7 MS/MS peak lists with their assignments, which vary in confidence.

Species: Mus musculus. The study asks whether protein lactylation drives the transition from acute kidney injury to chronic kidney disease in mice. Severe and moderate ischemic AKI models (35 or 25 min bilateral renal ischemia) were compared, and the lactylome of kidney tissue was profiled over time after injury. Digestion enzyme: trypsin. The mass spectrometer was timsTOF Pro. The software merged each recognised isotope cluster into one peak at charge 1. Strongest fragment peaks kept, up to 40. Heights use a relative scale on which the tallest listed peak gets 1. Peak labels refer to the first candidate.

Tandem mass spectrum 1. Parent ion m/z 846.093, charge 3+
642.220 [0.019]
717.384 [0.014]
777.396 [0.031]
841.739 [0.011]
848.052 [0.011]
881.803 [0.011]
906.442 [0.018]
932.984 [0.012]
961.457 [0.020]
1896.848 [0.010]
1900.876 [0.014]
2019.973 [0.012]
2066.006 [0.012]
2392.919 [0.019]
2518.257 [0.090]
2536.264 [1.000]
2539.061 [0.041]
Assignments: y6 (717.384) | y8 +DE (961.457) | y16^2+ (932.984) | y18 +SN (2066.006) | b17 (2019.973) | p (2536.264)
Interpretation: QQK[+86.0368]SNPVHEIQSLDEVTNLDR
How sure: very low, 35%
Other contenders: something else (moderate, 65%)

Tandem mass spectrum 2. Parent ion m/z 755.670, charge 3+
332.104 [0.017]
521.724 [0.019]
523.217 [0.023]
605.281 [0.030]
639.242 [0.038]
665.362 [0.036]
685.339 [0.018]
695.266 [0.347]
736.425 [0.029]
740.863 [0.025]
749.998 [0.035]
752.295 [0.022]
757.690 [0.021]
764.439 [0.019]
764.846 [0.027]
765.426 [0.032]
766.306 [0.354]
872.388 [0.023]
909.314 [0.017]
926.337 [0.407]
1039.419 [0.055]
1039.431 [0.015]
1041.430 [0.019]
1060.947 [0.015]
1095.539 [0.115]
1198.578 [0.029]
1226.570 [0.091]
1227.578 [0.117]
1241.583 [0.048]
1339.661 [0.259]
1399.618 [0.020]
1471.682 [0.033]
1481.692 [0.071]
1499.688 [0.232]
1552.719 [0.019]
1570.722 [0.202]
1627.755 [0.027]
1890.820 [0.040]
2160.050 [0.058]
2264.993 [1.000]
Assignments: y5 (523.217) | y7 +GD (695.266) | y8 +A (766.306) | y9 +C[+57.0215] (926.337) | y10 +L (1039.419) | b5 (665.362) | b6 +V (764.439) | b9 +TDD (1095.539) | b10 +M (1226.570) | b11 +L (1339.661) | b12 +C[+57.0215] (1499.688) | b13 +A (1570.722) | b14 +G (1627.755) | y9-17 (909.314) | b10-17^2+ (605.281) | b12-18 (1481.692) | b13-18 (1552.719) | a10 (1198.578) | p-17^3+ (749.998) | p (2264.993) | b10 iso1 (1227.578)
Interpretation: AHIEK[+86.0368]VTDDMLC[+57.0215]AGDM[+15.9949]DGGK
How sure: low, 40%
Other contenders: something else (low, 60%)

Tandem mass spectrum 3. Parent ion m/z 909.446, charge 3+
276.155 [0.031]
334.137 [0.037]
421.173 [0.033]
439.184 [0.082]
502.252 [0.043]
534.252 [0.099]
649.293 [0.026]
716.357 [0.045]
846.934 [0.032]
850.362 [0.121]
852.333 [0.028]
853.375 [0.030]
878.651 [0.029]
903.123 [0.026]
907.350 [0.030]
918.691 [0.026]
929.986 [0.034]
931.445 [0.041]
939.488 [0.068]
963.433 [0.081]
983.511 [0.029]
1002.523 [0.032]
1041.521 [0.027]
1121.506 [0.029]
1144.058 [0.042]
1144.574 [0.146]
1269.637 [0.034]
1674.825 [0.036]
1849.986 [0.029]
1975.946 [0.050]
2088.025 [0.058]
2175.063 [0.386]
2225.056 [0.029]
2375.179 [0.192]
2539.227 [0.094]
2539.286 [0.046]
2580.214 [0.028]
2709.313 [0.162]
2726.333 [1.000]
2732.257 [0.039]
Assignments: y2 +EK (276.155) | y4 +PE (502.252) | y5 +M[+15.9949] (649.293) | y7 +SN (850.362) | y8 +L (963.433) | y10 +SA (1121.506) | y15^2+ (931.445) | y17 +II (2088.025) | y18 +S (2175.063) | y19^2+ +I (1144.574) | y20 +S (2375.179) | y21^2+ +Y (1269.637) | b4 (439.184) | b9 (1002.523) | b14^2+ (846.934) | b19 (2225.056) | b22 +PEE (2580.214) | b3-18 (334.137) | b4-18 (421.173) | b5-18 (534.252) | b14-18 (1674.825) | b16-18^2+ (929.986) | p (2726.333)
Interpretation: STYSISIIHPK[+86.0368]EYSALSNM[+15.9949]PEEK
How sure: high, 85%
Other contenders: something else (very low, 15%)

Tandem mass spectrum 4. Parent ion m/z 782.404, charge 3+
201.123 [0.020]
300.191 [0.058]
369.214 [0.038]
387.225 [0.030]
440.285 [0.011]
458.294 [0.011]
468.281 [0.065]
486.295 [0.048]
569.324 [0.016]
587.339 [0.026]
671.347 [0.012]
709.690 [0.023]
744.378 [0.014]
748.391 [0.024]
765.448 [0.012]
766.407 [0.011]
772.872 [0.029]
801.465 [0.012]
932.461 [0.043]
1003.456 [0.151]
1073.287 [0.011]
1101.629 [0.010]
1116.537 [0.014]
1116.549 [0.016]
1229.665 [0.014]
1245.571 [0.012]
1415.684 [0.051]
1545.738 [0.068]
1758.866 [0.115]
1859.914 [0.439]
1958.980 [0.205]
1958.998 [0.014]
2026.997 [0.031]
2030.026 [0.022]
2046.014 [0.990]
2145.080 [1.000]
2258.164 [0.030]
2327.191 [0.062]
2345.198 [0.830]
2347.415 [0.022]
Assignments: y8 (1003.456) | y9 +L (1116.537) | y10 +E (1245.571) | y12 +GL (1415.684) | y13^2+ +E (772.872) | y14 +K[+86.0368] (1758.866) | y15 +T (1859.914) | y16 +V (1958.980) | y17 +S (2046.014) | y18 +V (2145.080) | y19 +L (2258.164) | b2 +SL (201.123) | b3 +V (300.191) | b4 +S (387.225) | b5 +V (486.295) | b6 +T (587.339) | b7 +K[+86.0368] (801.465) | b11 (1229.665) | b4-18 (369.214) | b5-18 (468.281) | b6-18 (569.324) | a5 (458.294) | p (2345.198)
Interpretation: SLVSVTK[+86.0368]EGLELPEDEEEKK
How sure: high, 90%

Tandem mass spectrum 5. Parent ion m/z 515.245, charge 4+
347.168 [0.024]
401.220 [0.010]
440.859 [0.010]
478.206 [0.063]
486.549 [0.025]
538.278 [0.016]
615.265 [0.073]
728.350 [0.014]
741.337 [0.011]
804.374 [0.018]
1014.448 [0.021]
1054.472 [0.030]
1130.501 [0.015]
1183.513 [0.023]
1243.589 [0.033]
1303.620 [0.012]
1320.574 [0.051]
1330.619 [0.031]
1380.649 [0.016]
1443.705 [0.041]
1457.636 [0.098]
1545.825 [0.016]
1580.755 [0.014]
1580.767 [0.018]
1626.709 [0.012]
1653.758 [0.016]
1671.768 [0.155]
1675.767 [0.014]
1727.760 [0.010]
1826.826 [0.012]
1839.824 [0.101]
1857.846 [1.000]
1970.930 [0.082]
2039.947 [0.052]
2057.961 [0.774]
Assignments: y3 +DGR (347.168) | y4 +M (478.206) | y5 +H (615.265) | y6 +L (728.350) | y8 +YY (1054.472) | y9 +E (1183.513) | y10 +H (1320.574) | y10^3+ (440.859) | y11 +H (1457.636) | y11^3+ (486.549) | y12 +K[+86.0368] (1671.768) | y13 +W (1857.846) | y14 +L (1970.930) | b9 (1330.619) | b10 +L (1443.705) | b11 +H (1580.767) | b13 +MD (1826.826) | y12-18 (1653.758) | y13-18 (1839.824) | p (2057.961) | internal WK[+86.0368] (401.220) | internal WK[+86.0368]H (538.278)
Interpretation: SLWK[+86.0368]HHEYYLHMDGR
How sure: high, 85%
Other contenders: something else (very low, 15%)

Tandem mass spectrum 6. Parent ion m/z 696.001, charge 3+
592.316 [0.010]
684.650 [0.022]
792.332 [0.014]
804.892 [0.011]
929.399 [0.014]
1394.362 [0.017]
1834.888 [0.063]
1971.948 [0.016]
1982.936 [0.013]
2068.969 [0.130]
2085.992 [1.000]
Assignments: y6 (792.332) | y7 +H (929.399) | y14 (1834.888) | y15 +H (1971.948) | b5 (592.316) | p (2085.992)
Interpretation: NHNILK[+86.0368]FFGHC[+57.0215]NDLDR
How sure: very low, 35%
Other contenders: something else (moderate, 65%)

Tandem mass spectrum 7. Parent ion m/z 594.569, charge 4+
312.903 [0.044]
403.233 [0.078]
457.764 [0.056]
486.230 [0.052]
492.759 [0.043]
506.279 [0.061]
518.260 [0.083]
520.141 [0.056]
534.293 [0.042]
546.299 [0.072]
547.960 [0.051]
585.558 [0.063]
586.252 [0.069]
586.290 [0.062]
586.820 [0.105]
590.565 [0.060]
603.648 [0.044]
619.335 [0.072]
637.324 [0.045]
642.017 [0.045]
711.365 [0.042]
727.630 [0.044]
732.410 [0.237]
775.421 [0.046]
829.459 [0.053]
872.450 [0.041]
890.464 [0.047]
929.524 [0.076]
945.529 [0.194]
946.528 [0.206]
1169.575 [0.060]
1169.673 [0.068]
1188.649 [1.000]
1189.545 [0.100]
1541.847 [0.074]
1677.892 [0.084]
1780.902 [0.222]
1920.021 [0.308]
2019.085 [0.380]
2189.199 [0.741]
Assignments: none
Interpretation: unidentified